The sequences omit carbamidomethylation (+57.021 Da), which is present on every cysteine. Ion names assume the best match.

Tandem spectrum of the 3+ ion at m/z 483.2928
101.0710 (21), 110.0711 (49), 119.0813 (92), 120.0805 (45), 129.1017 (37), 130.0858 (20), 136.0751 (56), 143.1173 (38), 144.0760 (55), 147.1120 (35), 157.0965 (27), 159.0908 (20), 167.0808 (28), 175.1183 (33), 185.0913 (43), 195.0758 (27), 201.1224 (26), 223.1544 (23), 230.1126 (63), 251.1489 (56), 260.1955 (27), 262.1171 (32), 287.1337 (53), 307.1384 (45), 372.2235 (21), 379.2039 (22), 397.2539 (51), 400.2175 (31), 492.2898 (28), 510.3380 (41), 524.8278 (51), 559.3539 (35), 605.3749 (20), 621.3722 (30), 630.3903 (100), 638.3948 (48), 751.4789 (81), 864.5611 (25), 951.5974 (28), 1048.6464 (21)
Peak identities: y1 +K (147.11) | y2 +L (260.20) | y3 +H (397.25) | y4 +L (510.34) | y5 +Q (638.39) | y6 +L (751.48) | y7 +I (864.56) | y8 +S (951.60) | y9 +P (1048.65) | y9++ (524.83) | b2 +TQ (230.11) | b3 +G (287.13) | b4 +L (400.22) | y1-H2O (129.10) | y1-NH3 (130.09) | y5-NH3 (621.37) | a4 (372.22) | internal PS-CO (157.10) | internal PS-H2O (167.08) | internal PS (185.09) | internal SI (201.12) | internal LH-CO (223.15) | internal LH (251.15) | internal QLH (379.20) | internal LQLH (492.29) | Imm-Q (101.07) | Imm-H (110.07)
Leading candidate: TQGLPSILQLHLK, very high
Error: +0.5 ppm | Explained intensity: 62% | Backbone bonds with an ion: 11 of 12 | Measured neutral mass: 1446.857 Da | Order not shown by the fragments: T1-Q2

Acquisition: In terms of species, the sample is from Phaeodactylum tricornutum. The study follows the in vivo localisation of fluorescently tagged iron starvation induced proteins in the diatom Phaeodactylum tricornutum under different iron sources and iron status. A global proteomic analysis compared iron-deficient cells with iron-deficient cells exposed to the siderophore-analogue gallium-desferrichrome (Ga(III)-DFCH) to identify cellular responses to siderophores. Sample details: material: cells. Digestion protease: trypsin. The mass spectrometer used for acquisition was Q Exactive Plus.